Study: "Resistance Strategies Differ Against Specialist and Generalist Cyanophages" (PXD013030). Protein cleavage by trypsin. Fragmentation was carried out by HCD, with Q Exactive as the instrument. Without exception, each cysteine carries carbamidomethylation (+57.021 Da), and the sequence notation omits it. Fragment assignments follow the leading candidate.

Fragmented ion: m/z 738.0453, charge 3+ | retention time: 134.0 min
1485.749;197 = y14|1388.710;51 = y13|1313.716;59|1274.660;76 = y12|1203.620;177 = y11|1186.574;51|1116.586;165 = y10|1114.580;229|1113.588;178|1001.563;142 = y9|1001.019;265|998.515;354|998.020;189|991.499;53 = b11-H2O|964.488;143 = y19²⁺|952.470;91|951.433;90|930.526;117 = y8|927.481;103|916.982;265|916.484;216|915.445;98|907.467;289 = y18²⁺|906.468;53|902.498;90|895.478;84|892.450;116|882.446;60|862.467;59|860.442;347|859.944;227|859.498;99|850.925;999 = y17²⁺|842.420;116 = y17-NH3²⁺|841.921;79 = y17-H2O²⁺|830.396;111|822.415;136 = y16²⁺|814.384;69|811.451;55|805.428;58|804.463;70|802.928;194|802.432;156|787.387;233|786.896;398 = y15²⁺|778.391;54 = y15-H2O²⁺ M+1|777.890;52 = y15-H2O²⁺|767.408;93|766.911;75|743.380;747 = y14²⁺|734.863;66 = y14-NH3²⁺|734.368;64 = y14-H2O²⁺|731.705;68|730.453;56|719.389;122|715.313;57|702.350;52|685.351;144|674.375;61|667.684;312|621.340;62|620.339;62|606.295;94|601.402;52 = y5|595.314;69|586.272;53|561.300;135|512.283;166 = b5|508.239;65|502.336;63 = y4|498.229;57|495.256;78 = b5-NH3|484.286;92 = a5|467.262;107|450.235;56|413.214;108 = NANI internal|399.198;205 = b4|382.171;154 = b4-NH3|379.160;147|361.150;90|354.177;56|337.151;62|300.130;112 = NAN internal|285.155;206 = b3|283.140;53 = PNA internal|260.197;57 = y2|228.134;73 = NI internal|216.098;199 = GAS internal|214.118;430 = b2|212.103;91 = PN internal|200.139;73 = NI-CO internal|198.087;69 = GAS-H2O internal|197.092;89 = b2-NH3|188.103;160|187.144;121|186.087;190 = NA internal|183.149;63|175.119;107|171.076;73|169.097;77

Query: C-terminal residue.
Residue: lysine (K).

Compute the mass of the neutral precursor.
2211.114 Da, i.e. (m/z − 1.00728) × 3.

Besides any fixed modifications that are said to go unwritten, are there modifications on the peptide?
Nope.

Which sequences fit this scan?
VNANIGASPNASDAAEEVNKLK
Probability correct: 99%

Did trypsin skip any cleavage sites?
Yes, 1; the enzyme did not cut after K20.

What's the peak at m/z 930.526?
m/z 930.526 is assigned as y8, that is, the last 8 residues (AEEVNKLK), charge 1+.